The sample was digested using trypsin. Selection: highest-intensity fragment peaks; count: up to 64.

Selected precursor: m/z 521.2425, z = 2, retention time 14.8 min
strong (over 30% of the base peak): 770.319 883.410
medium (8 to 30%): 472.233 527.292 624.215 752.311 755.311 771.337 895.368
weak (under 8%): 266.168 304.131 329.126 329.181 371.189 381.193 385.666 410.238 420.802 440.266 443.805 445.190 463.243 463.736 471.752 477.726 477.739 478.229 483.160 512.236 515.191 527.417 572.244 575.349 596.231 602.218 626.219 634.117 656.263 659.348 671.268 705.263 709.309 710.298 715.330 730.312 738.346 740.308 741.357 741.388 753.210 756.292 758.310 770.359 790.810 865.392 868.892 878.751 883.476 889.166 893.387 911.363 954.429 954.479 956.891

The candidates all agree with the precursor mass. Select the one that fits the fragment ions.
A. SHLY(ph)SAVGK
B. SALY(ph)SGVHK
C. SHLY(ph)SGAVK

The answer is B.

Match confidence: near certain
Matched peaks: y4 (440.266), y5 (527.292), y6 (770.319), y6²⁺ (385.666), y7 (883.410), y8 (954.429), y8²⁺ (477.726), b4 (515.191), b5 (602.218), b7 (758.310), b8 (895.368), y6-H2O (752.311), y7-H2O (865.392), b7-H2O (740.308), a7 (730.312), precursor-H2O²⁺ (512.236), y8²⁺ M+1 (478.229)